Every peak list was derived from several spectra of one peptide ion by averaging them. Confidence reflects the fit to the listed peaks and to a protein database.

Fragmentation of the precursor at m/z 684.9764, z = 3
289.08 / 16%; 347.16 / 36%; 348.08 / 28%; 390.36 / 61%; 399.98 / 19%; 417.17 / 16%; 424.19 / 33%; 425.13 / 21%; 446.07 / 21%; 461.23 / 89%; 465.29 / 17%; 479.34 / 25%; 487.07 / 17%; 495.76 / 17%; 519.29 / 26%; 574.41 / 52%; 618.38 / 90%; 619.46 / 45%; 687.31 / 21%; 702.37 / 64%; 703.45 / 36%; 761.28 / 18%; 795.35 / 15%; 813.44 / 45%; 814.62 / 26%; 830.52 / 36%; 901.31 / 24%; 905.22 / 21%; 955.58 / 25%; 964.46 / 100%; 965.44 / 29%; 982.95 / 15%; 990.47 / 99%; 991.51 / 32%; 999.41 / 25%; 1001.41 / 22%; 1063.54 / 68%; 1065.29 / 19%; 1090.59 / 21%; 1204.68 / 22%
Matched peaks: 390.36 -> y4; 461.23 -> y5; 574.41 -> y6; 702.37 -> y7; 830.52 -> y8; 990.47 -> y9; 495.76 -> y9^2+; 1204.68 -> y11; 519.29 -> b4; 618.38 -> b5; 964.46 -> b8; 1063.54 -> b9; 813.44 -> y8-NH3; 761.28 -> b6-NH3; 619.46 -> b5 M+1; 703.45 -> y7 M+1; 814.62 -> y8-NH3 M+1; 965.44 -> b8 M+1; 991.51 -> y9 M+1
ID: KQM(ox)DVC(cam)ADVC(cam)QQIAGGEK 99%
Modified residues: oxidation on M3, carbamidomethylation on C6 and carbamidomethylation on C10
Chemical formula: C81H137N25O31S3
Theoretical neutral mass: 2051.9074 Da
Intensity explained: 68%
From protein: Phospho-2-dehydro-3-deoxyheptonate aldolase, Phe-sensitive (aroG, P0AB91)
Residues: 277-294
Organism: Escherichia coli
Order not fixed by the main ion series: K1-D4, C6-A7, G15-K18

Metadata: Species of origin: Escherichia coli. Fragmentation by HCD. MS2 resolution: low (0.5 m/z tolerance).